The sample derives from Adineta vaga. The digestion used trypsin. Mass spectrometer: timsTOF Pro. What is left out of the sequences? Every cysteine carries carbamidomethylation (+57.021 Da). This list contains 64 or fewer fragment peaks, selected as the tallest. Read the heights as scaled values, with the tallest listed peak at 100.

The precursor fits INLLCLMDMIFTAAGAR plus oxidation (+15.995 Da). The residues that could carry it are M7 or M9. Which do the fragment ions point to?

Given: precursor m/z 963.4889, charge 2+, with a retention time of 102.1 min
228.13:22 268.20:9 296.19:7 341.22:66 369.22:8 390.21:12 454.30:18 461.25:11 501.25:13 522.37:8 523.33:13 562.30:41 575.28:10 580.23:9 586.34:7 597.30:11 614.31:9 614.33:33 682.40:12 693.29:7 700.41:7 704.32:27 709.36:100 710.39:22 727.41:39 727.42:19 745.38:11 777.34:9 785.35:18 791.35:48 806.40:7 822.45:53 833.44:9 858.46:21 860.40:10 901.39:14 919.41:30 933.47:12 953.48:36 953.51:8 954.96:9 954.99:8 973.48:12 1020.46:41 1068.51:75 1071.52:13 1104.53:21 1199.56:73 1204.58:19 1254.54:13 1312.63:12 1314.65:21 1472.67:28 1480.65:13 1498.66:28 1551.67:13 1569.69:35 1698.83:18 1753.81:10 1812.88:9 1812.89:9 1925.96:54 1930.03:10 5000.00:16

Fits M9, not M7: b7 at 858.46, y9 at 953.48 and y10 at 1068.51. It is on M9, making the peptide INLLCLMDM(+15.99)IFTAAGAR.

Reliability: near certain
Explained peaks: [(953.48, "y9"), (1068.51, "y10"), (1199.56, "y11"), (1312.63, "y12"), (1472.67, "y13"), (1698.83, "y15"), (1812.88, "y16"), (228.13, "b2"), (341.22, "b3"), (454.30, "b4"), (614.33, "b5"), (727.41, "b6"), (858.46, "b7"), (973.48, "b8"), (597.30, "b5-NH3"), (710.39, "b6-NH3"), (586.34, "a5"), (954.96, "precursor-NH3^2"), (1925.96, "precursor"), (501.25, "internal NLLC")]
Probable co-eluting peptide: DNNGTIDFTEFMLAIALTQSGDLDER, 3+, precursor 962.79. Ions: y6 704.32, y7 791.35, y8 919.41, y9 1020.46, y11 1204.58, b13 1498.66, b14 1569.69, b16 1753.81